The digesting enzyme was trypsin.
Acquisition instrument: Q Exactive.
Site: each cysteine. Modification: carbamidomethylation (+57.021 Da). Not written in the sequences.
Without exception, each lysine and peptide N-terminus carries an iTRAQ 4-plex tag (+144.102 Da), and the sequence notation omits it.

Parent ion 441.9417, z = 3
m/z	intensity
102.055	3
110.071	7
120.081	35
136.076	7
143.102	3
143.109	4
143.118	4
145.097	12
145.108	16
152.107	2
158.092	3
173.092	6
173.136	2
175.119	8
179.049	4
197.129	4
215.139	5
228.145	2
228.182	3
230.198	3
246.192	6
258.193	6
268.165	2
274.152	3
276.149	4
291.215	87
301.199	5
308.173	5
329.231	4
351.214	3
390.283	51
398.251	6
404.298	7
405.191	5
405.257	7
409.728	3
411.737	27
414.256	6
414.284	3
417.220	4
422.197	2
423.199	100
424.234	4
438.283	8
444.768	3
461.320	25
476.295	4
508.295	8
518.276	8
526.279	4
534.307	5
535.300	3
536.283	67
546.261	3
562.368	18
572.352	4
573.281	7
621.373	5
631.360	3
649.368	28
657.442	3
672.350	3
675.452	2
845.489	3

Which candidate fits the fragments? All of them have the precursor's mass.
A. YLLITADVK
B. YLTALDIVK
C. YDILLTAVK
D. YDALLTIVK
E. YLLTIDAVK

C
How many b and y ions does each candidate match? 3 for A, 3 for B, 9 for C, 4 for D and 4 for E.

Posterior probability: 0.99
Assignments:
- imm. Y, 136.076
- internal TA-CO, 145.097
- whole tag, 145.108
- internal TA, 173.092
- internal LT-H2O, 197.129
- internal LT, 215.139
- y1, 291.215
- b1, 308.173
- y2, 390.283
- b2-H2O, 405.191
- b2, 423.199
- y3, 461.320
- b3-H2O, 518.276
- b3, 536.283
- y4, 562.368
- a4, 621.373
- b4-H2O, 631.360
- b4, 649.368
- y5-H2O, 657.442
- y5, 675.452
- b6-H2O, 845.489